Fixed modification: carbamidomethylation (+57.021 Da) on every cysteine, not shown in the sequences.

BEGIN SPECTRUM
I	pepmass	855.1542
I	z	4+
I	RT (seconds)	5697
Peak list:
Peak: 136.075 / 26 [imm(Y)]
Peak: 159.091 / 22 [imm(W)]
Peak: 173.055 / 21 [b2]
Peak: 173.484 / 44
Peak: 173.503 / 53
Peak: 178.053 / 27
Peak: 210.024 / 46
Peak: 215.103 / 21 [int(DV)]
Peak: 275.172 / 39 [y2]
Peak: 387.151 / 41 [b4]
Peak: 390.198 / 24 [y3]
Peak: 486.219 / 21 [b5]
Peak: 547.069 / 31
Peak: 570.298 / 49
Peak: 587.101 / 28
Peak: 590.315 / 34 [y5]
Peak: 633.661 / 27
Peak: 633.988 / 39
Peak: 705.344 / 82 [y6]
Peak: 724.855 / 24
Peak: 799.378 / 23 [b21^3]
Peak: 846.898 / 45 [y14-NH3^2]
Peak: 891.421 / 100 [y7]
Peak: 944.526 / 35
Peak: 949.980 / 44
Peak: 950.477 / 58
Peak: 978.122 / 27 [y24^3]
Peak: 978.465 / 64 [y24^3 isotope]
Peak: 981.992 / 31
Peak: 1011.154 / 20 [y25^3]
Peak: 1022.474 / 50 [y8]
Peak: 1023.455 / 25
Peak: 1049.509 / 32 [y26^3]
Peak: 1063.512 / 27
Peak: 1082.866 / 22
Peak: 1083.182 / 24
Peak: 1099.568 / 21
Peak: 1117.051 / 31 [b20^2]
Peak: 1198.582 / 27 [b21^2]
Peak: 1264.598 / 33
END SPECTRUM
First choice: GDVDVNVEDKKDEHKPQGELYMWDSIDQK
Estimated probability: 90%
Also possible: nothing close
Mods: none
Chemical formula: C147H225N39O53S
Precursor error: +1.4 ppm
Matched intensity: 52%
Cleavages seen: 11 of 28
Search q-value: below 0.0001
Protein match: 1-phosphatidylinositol 4,5-bisphosphate phosphodiesterase gamma-2 (Plcg2, Q8CIH5)
Species: Mus musculus
Neutral mass: 3416.588 Da

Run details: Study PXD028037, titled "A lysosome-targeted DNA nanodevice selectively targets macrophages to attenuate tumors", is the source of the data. Species: Mus musculus. The study asks why tumor-associated macrophages cross-present antigens poorly, linking this to hyperactive lysosomal cysteine protease activity, and tests a lysosome-targeted DNA nanodevice (E64-DNA) that inhibits these proteases in mouse tumor models. Proteomics compared whole-cell lysates of M1 and M2 bone marrow-derived macrophages and sorted M1-like and M2-like tumor-associated macrophages. Protease: trypsin. Fragment spectra were generated by HCD and measured on Orbitrap Fusion Lumos.